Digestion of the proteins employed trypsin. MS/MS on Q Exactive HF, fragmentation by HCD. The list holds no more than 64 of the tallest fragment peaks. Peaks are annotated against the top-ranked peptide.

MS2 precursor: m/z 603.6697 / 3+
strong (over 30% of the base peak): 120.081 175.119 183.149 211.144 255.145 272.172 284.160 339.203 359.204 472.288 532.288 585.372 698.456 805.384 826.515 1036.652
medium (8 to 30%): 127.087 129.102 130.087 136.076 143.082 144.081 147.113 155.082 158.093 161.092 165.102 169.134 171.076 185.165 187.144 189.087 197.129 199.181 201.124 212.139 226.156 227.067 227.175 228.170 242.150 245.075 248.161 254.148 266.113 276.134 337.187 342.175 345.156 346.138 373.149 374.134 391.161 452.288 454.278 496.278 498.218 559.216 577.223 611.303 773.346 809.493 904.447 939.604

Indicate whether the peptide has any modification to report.
No modification to report.

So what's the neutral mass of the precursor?
Mass (neutral) 1807.987 Da, computed as (m/z − 1.00728) × 3.

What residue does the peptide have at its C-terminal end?
It is arginine (R).

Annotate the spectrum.
120.081 = imm(F) | 472.288 = y4 | 585.372 = y5 | 698.456 = y6 | 339.203 = int(PLQ) | 255.145 = y2-NH3 | 359.204 = y3 | 183.149 = int(PL-CO) | 826.515 = y7 | 175.119 = y1 | 272.172 = y2 | 211.144 = int(PL) | 1036.652 = y9 | 276.134 = int(FQ) | 169.134 = int(PV-CO) | 559.216 = b5-H2O | 155.082 = int(GP) | 245.075 = b2 | 199.181 = int(LL-CO) | 809.493 = y7-NH3 | 242.150 = int(LQ) | 939.604 = y8 | 773.346 = b7 | 197.129 = int(PV) | 342.175 = y3-NH3 | 374.134 = b3-H2O | 201.124 = int(LS) | 227.067 = b2-H2O | 158.093 = y1-NH3 | 452.288 = int(PLQL) | 577.223 = b5 | 391.161 = int(DFQ) | 227.175 = int(LL) | 127.087 = int(GP-CO) | 454.278 = y4-H2O | 254.148 = int(GPV)

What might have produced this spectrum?
1) EDFQGPVPLQLLLSPR (very strong)
Likely interfering peptide: STLVGHDTFTK (2+), giving 147.113 = y1 | 189.087 = b2 | 248.161 = y2 | 496.278 = y4 | 611.303 = y5 | 805.384 = y7 | 904.447 = y8